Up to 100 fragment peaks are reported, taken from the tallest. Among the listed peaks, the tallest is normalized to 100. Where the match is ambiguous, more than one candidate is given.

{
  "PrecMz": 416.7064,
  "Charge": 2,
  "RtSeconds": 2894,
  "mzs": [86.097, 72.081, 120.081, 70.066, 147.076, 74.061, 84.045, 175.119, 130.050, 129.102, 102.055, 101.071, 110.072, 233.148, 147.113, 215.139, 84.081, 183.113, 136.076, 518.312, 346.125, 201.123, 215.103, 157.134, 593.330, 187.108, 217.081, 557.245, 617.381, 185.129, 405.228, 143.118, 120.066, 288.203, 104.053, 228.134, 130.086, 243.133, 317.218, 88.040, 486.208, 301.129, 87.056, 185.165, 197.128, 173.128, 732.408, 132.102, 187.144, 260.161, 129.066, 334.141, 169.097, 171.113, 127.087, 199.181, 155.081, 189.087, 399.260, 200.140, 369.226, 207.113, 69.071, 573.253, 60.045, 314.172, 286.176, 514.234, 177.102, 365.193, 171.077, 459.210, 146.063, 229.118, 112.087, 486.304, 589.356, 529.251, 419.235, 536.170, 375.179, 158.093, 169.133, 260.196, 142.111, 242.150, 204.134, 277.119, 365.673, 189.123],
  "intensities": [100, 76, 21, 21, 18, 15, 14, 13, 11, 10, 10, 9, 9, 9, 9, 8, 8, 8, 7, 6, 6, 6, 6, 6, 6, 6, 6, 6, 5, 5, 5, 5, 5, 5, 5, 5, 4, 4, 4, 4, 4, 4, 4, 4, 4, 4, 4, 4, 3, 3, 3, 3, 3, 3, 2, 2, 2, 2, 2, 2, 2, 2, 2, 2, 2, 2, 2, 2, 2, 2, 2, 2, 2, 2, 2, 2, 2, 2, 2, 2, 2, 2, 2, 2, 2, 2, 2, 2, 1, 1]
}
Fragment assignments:
74.06: a1
84.05: imm. E-18
86.10: imm. L/I
87.06: imm. N
88.04: imm. D
101.07: imm. Q
102.06: imm. E
129.07: y1-18
130.05: y1-17
147.08: y1
189.09: a2
217.08: b2
242.15: y2-18
243.13: y2-17
260.16: y2
346.13: b3
459.21: b4
573.25: b5
Proposed peptides:
1. TDELNLQ (98%)
Chemical formula: C34H57N9O15 | Monoisotopic mass: 831.3974 Da | Error: +1.0 ppm | Matched intensity: 36% | Bonds covered: 5 of 6 | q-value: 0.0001 | Protein match: Dynein regulatory complex protein 12 (GL50803_003419, A8BJM8) | Position in protein: 167-173 | Species: Giardia intestinalis | Stretches of unproven order: T1-D2

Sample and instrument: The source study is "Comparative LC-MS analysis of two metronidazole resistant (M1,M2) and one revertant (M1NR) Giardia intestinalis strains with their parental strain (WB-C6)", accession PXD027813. The sample derives from Giardia lamblia ATCC 50803. Sample conditions: material: trophozoite cells; medium: TYI-S-33; strain: WB-C6; genotype: parental, metronidazole sensitive. Cleaved with trypsin. Acquired on Q Exactive Plus with HCD.